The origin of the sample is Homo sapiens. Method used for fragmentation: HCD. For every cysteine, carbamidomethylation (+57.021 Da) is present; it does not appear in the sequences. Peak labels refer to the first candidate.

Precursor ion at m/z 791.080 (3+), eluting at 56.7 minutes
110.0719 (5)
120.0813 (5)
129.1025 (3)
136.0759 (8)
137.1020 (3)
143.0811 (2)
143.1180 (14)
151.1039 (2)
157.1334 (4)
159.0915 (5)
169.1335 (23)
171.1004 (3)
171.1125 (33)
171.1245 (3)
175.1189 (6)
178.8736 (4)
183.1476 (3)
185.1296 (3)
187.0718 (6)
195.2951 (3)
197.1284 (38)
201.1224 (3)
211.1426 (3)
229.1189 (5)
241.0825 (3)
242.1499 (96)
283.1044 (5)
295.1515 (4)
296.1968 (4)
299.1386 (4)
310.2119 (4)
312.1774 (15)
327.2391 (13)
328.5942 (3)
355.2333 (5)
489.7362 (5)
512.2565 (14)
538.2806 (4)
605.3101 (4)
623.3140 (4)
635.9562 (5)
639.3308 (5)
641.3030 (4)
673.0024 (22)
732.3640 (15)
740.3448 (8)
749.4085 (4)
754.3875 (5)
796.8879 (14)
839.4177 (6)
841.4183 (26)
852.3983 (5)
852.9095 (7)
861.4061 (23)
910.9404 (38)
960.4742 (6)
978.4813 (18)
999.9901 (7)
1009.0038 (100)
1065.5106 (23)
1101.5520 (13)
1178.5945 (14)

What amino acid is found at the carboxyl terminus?
Arginine (R).

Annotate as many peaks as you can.
  175.1189 y(1) +R
  312.1774 y(2) +H
  512.2565 y(4) +AE
  641.3030 y(5) +E
  754.3875 y(6) +L
  841.4183 y(7) +S
  978.4813 y(8) +H
  489.7362 y(8)²⁺
  1065.5106 y(9) +S
  1178.5945 y(10) +L
  639.3308 y(11)²⁺ +V
  732.3640 y(13)²⁺ +GE
  796.8879 y(14)²⁺ +E
  861.4061 y(15)²⁺ +E
  910.9404 y(16)²⁺ +V
  960.4742 y(17)²⁺ +V
  1009.0038 y(18)²⁺ +P
  171.1125 b(2) +GL
  242.1499 b(3) +A
  355.2333 b(4) +L
  295.1515 y(2)-NH3
  852.3983 y(15)-H2O²⁺
  999.9901 y(18)-H2O²⁺
  143.1180 a(2)
  327.2391 a(4)
  157.1334 int LA-CO
  169.1335 int PV-CO
  183.1476 int LP-CO
  185.1296 int LA
  187.0718 int EG
  197.1284 int PV
  201.1224 int LS
  211.1426 int LP
  229.1189 int VE
  296.1968 int PVV
  310.2119 int LPV
  110.0719 immonium H

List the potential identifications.
1. GLALPVVEEGEVLSHSLEAEHR [99%]

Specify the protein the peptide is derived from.
Vasculin-like protein 1 (GPBP1L1, Q9HC44), residues 369 to 390.